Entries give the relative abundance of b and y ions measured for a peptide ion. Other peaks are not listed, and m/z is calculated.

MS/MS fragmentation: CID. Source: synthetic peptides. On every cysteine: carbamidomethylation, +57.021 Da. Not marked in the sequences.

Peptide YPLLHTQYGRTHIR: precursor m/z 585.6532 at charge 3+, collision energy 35
175.119 17 y1
213.135 5 y3^2
261.123 82 b2
263.658 1 y4^2
288.203 14 y2
341.709 10 y5^2
363.203 3 b6^2
370.220 17 y6^2
374.207 86 b3
425.262 13 y3
427.232 6 b7^2
451.751 21 y7^2
487.292 94 b4
515.781 63 y8^2
537.274 16 b9^2
566.305 227 y9^2
615.325 20 b10^2
624.350 46 b5
634.834 611 y10^2
682.411 65 y5
691.376 932 y11^2
725.398 28 b6
734.378 37 b12^2
739.432 86 y6
747.918 999 y12^2
790.920 78 b13^2
796.444 273 y13^2
853.457 6 b7
902.495 2 y7
1016.520 4 b8
1030.554 1 y8
1073.542 9 b9
1131.602 1 y9
1330.690 1 b11
1381.745 1 y11
1467.749 1 b12

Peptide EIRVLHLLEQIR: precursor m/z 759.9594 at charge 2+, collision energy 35
243.134 7 b2
288.203 5 y2
374.727 11 b6^2
386.240 3 y6^2
399.235 33 b3
416.262 62 y3
431.269 8 b7^2
454.769 9 y7^2
487.811 6 b8^2
498.303 30 b4
511.311 3 y8^2
545.304 14 y4
552.332 35 b9^2
560.846 19 y9^2
611.388 23 b5
616.362 54 b10^2
638.896 21 y10^2
658.388 40 y5
672.904 17 b11^2
695.438 999 y11^2
748.446 16 b6
771.472 35 y6
861.531 21 b7
908.531 51 y7
974.615 33 b8
1021.615 45 y8
1103.657 71 b9
1120.684 55 y9
1231.716 13 b10
1276.785 4 y10
1344.800 31 b11
1389.869 1 y11

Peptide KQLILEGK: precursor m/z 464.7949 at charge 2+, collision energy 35
147.113 19 y1
204.134 392 y2
242.168 21 b4^2
257.161 32 b2
280.176 5 y5^2
333.177 66 y3
370.245 42 b3
391.742 88 b7^2
400.747 22 y7^2
446.261 164 y4
483.329 61 b4
559.345 145 y5
596.413 65 b5
672.429 511 y6
725.456 575 b6
782.477 112 b7
800.488 999 y7

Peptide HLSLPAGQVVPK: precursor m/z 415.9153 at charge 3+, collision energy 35
126.079 1 b2^2
147.113 14 y1
172.121 1 y3^2
221.655 3 y4^2
226.137 21 b4^2
244.166 173 y2
251.150 6 b2
274.663 208 b5^2
285.684 22 y5^2
310.182 122 b6^2
314.195 111 y6^2
338.182 10 b3
338.692 113 b7^2
343.234 107 y3
398.240 191 y8^2
402.722 89 b8^2
442.302 114 y4
451.266 226 b4
452.256 312 b9^2
454.782 1 y9^2
498.298 1 y10^2
501.790 200 b10^2
548.319 2 b5
550.317 34 b11^2
570.361 42 y5
619.356 90 b6
627.382 999 y6
676.378 19 b7
698.420 59 y7
795.472 3 y8
804.436 34 b8
903.505 22 b9
1002.573 1 b10

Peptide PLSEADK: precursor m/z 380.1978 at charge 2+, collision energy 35
147.113 63 y1
211.144 200 b2
262.140 42 y2
298.176 43 b3
331.671 28 y6^2
333.177 79 y3
427.219 44 b4
462.219 56 y4
498.256 74 b5
549.251 999 y5
613.283 119 b6
662.336 406 y6

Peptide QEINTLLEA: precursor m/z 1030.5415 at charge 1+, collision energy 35
332.182 2 y3
371.193 65 b3
445.266 6 y4
485.235 57 b4
546.313 22 y5
586.283 106 b5
660.356 54 y6
699.367 523 b6
773.440 72 y7
812.451 537 b7
902.483 5 y8
941.494 999 b8

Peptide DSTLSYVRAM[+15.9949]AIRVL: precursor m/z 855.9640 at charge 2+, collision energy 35
304.114 4 b3
387.271 18 y3
395.236 4 y7^2
417.198 5 b4
473.287 2 y8^2
497.254 1 b9^2
500.355 24 y4
504.230 6 b5
571.393 37 y5
604.353 13 y10^2
647.869 19 y11^2
662.832 6 b12^2
667.293 20 b6
704.411 7 y12^2
718.428 32 y6
740.882 163 b13^2
754.935 44 y13^2
766.362 945 b7
789.465 105 y7
790.417 76 b14^2
798.451 999 y14^2
922.463 39 b8
945.566 3 y8
993.500 17 b9
1044.635 3 y9
1140.535 21 b10
1207.698 8 y10
1211.573 19 b11
1294.730 2 y11
1324.657 22 b12

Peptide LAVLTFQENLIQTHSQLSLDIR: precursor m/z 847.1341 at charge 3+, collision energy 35
258.661 1 y4^2
284.197 57 b3
288.203 86 y2
302.177 2 y5^2
397.281 34 b4
403.230 10 y3
466.264 2 y8^2
498.329 48 b5
516.314 8 y4
534.793 16 y9^2
585.317 51 y10^2
603.346 29 y5
645.397 38 b6
649.347 63 y11^2
705.889 121 y12^2
716.430 34 y6
762.431 53 y13^2
773.456 47 b7
819.452 212 y14^2
848.457 1 b15^2
883.973 254 y15^2
902.498 23 b8
912.486 13 b16^2
931.521 27 y8
948.003 328 y16^2
969.028 27 b17^2
1012.544 58 b18^2
1016.541 12 b9
1021.537 692 y17^2
1068.580 13 y9
1072.061 999 y18^2
1126.600 99 b20^2
1128.603 499 y19^2
1129.625 166 b10
1169.627 37 y10
1178.137 134 y20^2
1213.656 20 y21^2
1242.709 33 b11
1297.686 9 y11
1370.768 14 b12
1410.770 2 y12
1471.816 2 b13
1608.874 4 b14

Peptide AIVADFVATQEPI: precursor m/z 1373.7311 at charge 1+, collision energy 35
470.261 2 b5
486.256 3 y4
587.304 8 y5
617.329 27 b6
658.341 21 y6
716.398 81 b7
757.409 11 y7
787.435 82 b8
888.483 101 b9
904.477 7 y8
1016.541 120 b10
1019.504 3 y9
1090.542 2 y10
1145.584 999 b11
1189.610 4 y11
1242.636 15 b12
1302.694 1 y12

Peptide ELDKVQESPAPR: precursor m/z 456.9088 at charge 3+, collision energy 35
172.108 4 y3^2
175.119 25 y1
220.634 265 y4^2
243.134 21 b2
264.150 128 y5^2
272.172 61 y2
293.166 1 b5^2
328.672 44 y6^2
343.209 53 y3
357.195 50 b6^2
358.161 11 b3
392.701 64 y7^2
421.716 35 b7^2
440.262 999 y4
442.235 303 y8^2
465.232 14 b8^2
486.256 5 b4
506.283 50 y9^2
513.759 14 b9^2
527.294 121 y5
549.277 16 b10^2
563.796 162 y10^2
585.324 21 b5
597.804 30 b11^2
620.338 31 y11^2
656.336 100 y6
713.383 6 b6
784.395 3 y7
842.425 2 b7
883.463 1 y8
929.457 5 b8

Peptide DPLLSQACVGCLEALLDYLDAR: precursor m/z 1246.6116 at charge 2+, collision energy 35
361.183 24 y3
439.255 99 b4
474.267 121 y4
526.287 60 b5
637.330 180 y5
646.348 70 y11^2
654.346 98 b6
725.383 71 b7
726.364 41 y12^2
752.357 448 y6
804.409 37 y14^2
865.441 438 y7
885.413 170 b8
919.942 18 y16^2
978.525 255 y8
983.972 79 y17^2
984.482 564 b9
1027.488 133 y18^2
1041.503 171 b10
1049.563 337 y9
1140.572 78 y20^2
1178.605 305 y10
1189.098 200 y21^2
1201.534 192 b11
1291.689 246 y11
1314.618 135 b12
1443.661 154 b13
1451.720 286 y12
1508.741 999 y13
1514.698 193 b14
1607.810 241 y14
1627.782 267 b15
1740.866 364 b16
1767.840 354 y15
1838.878 260 y16
1855.893 56 b17
1966.936 74 y17

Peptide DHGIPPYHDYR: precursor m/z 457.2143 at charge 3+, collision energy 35
175.119 13 y1
212.103 7 b4^2
227.108 4 y3^2
253.093 425 b2
260.629 22 b5^2
295.638 297 y4^2
309.156 50 b6^2
310.115 104 b3
338.182 999 y2
377.169 25 y5^2
390.687 6 b7^2
423.199 158 b4
425.696 62 y6^2
453.209 11 y3
516.730 260 b9^2
520.251 96 b5
530.764 49 y8^2
559.275 428 y9^2
590.268 254 y4
598.262 16 b10^2
617.304 12 b6
753.331 58 y5
780.367 103 b7
850.384 67 y6
947.437 33 y7

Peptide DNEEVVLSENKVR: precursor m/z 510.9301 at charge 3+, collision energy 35
175.119 21 y1
230.077 171 b2
258.666 16 y4^2
274.187 11 y2
323.188 19 y5^2
359.120 81 b3
366.704 236 y6^2
402.282 18 y3
423.246 380 y7^2
472.780 884 y8^2
488.162 92 b4
516.325 16 y4
522.314 932 y9^2
586.835 636 y10^2
587.231 365 b5
629.302 4 b11^2
645.368 12 y5
651.357 999 y11^2
678.836 31 b12^2
686.299 13 b6
708.378 17 y12^2
732.400 29 y6
799.383 12 b7
845.484 20 y7
886.415 6 b8
944.552 3 y8
1129.501 2 b10